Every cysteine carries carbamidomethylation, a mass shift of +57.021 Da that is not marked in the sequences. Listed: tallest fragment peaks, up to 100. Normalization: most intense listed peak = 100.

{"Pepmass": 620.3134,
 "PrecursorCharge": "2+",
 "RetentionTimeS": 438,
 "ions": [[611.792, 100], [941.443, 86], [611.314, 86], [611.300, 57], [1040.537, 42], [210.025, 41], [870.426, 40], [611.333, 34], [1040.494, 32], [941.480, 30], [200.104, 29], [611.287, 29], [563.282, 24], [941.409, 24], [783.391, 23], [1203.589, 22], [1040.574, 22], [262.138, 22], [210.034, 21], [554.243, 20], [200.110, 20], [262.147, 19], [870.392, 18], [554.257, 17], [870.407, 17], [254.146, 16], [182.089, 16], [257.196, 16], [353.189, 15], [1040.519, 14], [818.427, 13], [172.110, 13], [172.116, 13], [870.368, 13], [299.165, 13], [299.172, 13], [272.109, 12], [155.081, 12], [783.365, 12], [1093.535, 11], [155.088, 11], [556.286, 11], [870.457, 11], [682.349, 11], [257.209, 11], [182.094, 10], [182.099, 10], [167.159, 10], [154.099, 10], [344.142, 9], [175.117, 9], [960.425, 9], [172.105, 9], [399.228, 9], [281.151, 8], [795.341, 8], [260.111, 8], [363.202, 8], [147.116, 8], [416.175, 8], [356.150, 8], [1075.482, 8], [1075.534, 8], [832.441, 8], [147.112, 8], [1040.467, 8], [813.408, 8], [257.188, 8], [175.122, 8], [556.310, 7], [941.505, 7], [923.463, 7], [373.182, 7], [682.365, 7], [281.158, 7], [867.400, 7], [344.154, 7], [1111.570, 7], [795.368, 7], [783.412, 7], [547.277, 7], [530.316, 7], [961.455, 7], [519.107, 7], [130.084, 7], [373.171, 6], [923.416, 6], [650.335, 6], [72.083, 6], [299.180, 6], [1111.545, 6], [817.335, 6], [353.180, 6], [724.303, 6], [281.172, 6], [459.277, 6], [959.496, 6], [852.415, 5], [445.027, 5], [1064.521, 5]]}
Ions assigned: 147.112 (y1) | 262.138 (y2) | 554.243 (y4) | 682.349 (y5) | 783.391 (y6) | 870.426 (y7) | 941.443 (y8) | 1040.519 (y9) | 1111.570 (y10) | 556.286 (y10^2) | 200.104 (b2) | 299.172 (b3) | 1093.535 (b10) | 130.084 (y1-NH3) | 373.171 (y3-H2O) | 852.415 (y7-H2O) | 923.463 (y8-H2O) | 547.277 (y10-H2O^2) | 182.094 (b2-H2O) | 281.158 (b3-H2O) | 353.180 (b4-NH3) | 961.455 (b9-NH3) | 172.110 (a2) | 611.314 (precursor-H2O^2) | 611.792 (precursor-NH3^2) | 72.083 (V immonium)
Candidate sequences:
* QAVASTKYEDK (confidence 99%)
Precursor mass error: -1.6 ppm; Intensity explained: 37%; Precursor neutral mass: 1238.612 Da; Residues whose order the peaks leave open: Y8-E9

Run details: The sample was sourced from Streptomyces globisporus. Conditions of this sample: material: mycelium; setting: rhizosphere isolate of wild medicinal plants; medium: ISP-4 broth; time: 3 days growth; extract: intracellular proteins, tryptic digest. Enzyme: trypsin. Which instrument? TripleTOF 5600.